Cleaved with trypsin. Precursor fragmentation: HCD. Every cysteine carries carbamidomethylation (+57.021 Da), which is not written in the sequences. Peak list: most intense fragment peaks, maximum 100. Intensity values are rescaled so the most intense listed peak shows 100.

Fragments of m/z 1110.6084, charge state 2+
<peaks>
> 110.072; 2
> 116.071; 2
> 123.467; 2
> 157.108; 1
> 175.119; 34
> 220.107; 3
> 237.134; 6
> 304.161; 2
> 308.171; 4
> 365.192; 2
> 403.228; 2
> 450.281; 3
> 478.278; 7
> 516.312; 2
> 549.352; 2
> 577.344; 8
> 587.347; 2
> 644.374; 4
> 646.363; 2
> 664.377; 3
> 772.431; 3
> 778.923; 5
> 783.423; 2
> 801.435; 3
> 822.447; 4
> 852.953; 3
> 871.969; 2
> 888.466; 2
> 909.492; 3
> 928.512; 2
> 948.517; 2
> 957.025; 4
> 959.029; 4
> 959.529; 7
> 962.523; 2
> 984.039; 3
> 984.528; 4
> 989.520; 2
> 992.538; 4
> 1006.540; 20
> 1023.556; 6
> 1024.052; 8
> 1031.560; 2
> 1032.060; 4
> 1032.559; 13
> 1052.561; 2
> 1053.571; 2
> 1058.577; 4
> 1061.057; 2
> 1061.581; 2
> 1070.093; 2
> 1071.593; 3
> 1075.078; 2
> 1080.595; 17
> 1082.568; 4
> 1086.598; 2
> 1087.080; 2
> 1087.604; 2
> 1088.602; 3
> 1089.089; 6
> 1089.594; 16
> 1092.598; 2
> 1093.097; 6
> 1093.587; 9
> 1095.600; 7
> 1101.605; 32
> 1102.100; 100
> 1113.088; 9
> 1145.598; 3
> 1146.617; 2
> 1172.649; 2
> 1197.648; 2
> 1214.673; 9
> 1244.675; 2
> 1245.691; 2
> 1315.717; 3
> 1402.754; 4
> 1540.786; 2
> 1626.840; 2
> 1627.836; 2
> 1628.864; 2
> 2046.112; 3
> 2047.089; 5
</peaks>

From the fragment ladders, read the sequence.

Charge 2+ and m/z 1110.6084 put the neutral mass of the precursor at 2219.202 Da.

Stepping through the y ions from the C-terminus, beginning from water plus a proton (19.018):
y1 175.119: +156.101 = R
y2 304.161: +129.042 = E
y3 403.228: +99.067 = V
y4 516.312: +113.084 = L/I
y5 587.347: +71.035 = A
y6 644.374: +57.027 = G
y7 772.431: +128.057 = Q
y8 909.492: +137.061 = H
y9 1006.540: +97.048 = P
Beyond the last y ion, up to the whole peptide (MH+): 1213.67 = a gap of unknown composition

b series, N-terminal residue first, counted from a proton (1.007):
b2 237.134: +236.127 = tentatively H + V, order unknown
b3 308.171: +71.037 = A
b4 365.192: +57.021 = G
b5 478.278: +113.086 = L/I
b6 577.344: +99.066 = V
b7 664.377: +87.033 = S
b8 801.435: +137.058 = H
b9 888.466: +87.031 = S
b11 1058.577: +170.111 = tentatively A + V, or G + L/I, order unknown
b12 1214.673: +156.096 = R
b(n) 2046.112: +831.439 = a gap of unknown composition
Gap from the last b ion to MH+ - H2O: 156.09 = R

Together the steps give <gap 236.127>AGLVSHS<gap 170.111>RPHQGALVER, with each open stretch written as its mass. Leu and Ile weigh the same, so both are written L.

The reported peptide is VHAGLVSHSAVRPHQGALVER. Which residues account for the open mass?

VH weighs 236.127, for the gap of 236.127.
AV weighs 170.106, for the gap of 170.111.
The peptide's calculated mass is 2219.204 Da.

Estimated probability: 99%
Fragment annotation:
y1 +R 175.119
y2 +E 304.161
y3 +V 403.228
y4 +L 516.312
y5 +A 587.347
y6 +G 644.374
y7 +Q 772.431
y8 +H 909.492
y9 +P 1006.540
y14^2 778.923
y15^2 +S 822.447
y16^2 +V 871.969
y17^2 +L 928.512
y18^2 +G 957.025
y19^2 +A 992.538
b2 +VH 237.134
b3 +A 308.171
b4 +G 365.192
b5 +L 478.278
b6 +V 577.344
b7 +S 664.377
b8 +H 801.435
b9 +S 888.466
b11 +AV 1058.577
b12 +R 1214.673
b17^2 852.953
b19^2 +LV 959.029
b20 +E 2046.112
b20^2 1023.556
y1-H2O 157.108
y9-NH3 989.520
y11-NH3 1244.675
y12-NH3 1315.717
y13-NH3 1402.754
y15-NH3 1626.840
y18-NH3^2 948.517
y19-NH3^2 984.039
y20-NH3^2 1052.561
b7-H2O 646.363
b8-H2O 783.423
b12-NH3 1197.648
a5 450.281
a6 549.352
precursor-H2O^2 1101.605
precursor-NH3^2 1102.100
immonium H 110.072
b19^2 iso1 959.529
b20^2 iso1 1024.052
y15-NH3 iso1 1627.836